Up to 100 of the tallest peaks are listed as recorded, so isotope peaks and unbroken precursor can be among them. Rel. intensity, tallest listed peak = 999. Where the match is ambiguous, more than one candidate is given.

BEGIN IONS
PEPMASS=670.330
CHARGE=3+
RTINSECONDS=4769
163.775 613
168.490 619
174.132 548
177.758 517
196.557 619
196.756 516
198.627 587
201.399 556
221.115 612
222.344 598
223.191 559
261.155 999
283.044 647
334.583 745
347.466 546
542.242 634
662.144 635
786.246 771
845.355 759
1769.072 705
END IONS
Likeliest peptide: HFEQYGTLTDC[+57.0215]VVVVNK [tentative, 60%]
Measured neutral mass: 2007.968 Da
Peaks accounted for:
mz,ion
261.16,y2
542.24,b4
845.36,b7-H2O

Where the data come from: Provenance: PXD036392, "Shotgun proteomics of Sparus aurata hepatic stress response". The sample comes from Sparus aurata. Sample conditions: material: liver; trial: net handling; time: 45 days. The proteins underwent trypsin digestion. MS instrument: Q Exactive.